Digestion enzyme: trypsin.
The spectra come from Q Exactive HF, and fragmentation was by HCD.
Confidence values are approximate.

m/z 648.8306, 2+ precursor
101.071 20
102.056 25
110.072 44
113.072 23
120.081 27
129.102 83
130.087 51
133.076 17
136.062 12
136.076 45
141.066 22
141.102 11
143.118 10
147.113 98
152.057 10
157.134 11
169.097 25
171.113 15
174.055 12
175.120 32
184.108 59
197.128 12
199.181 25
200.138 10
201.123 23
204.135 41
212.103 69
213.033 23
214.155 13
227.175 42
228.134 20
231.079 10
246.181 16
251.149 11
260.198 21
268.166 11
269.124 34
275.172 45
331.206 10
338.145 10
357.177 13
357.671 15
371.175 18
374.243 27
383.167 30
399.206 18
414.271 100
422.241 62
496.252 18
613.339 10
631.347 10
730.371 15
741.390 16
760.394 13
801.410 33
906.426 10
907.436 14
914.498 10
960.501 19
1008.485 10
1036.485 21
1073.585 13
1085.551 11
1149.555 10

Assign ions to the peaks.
[(147.113, "y1 +K"), (246.181, "y2 +V"), (414.271, "y4 +PA"), (730.371, "y7 +NSD"), (801.410, "y8 +A"), (914.498, "y9 +L"), (1085.551, "y11 +GN"), (141.066, "b1 +(+26)-N"), (212.103, "b2 +A"), (269.124, "b3 +G"), (383.167, "b4 +N"), (496.252, "b5 +L"), (129.102, "y1-H2O"), (130.087, "y1-NH3"), (357.177, "y7-NH3^2+"), (113.072, "a1"), (184.108, "a2"), (268.166, "internal PAV")]

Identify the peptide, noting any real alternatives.
- (+26)-NAGNLANSDPAVK (very likely)

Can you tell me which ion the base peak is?
The peak at m/z 414.271 is the ion y4, which here means the last 4 residues (PAVK), charge 1+.